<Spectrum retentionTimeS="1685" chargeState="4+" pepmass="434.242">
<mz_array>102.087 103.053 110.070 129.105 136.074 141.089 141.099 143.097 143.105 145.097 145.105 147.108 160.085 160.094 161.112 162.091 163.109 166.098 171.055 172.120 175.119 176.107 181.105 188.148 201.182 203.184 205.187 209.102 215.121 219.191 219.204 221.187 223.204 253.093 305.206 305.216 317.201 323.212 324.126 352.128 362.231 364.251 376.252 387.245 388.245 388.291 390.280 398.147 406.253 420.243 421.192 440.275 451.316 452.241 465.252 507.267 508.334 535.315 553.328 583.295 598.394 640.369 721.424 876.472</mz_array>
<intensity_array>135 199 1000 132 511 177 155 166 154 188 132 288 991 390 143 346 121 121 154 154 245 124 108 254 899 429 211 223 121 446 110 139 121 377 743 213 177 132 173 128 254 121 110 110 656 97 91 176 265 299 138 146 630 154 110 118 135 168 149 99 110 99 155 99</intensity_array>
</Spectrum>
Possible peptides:
#1 [+304.2054]-TFPAHDYFK[+304.2054]: 99%
PTMs: an iTRAQ 8-plex tag on the N-terminus and an iTRAQ 8-plex tag on K9; Elemental formula: C69[13C]14H120N18[15N]2O20; Bonds covered: 6 of 8; Neutral mass: 1732.939 Da
Peak identities: 110.07 [imm. H] | 136.07 [imm. Y] | 406.25 [b1] | 451.32 [y1] | 507.27 [y5^2] | 535.32 [b2-18] | 553.33 [b2] | 598.39 [y2] | 721.42 [b4] | 876.47 [y4]

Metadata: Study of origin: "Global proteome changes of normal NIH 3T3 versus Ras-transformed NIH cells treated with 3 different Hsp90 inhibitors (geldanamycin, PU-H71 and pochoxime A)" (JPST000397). Source species: Mus musculus. Experimental condition: material: cultured fibroblast cells; time: 24 h treatment; medium: DMEM with 10% fetal bovine serum; mixed in run: normal NIH-3T3 and Ras-transformed NIH-3T3 cells treated with vehicle (DMSO), geldanamycin, PU-H71 or pochoxime A. The sample was digested using trypsin. Instrument used: TripleTOF 5600.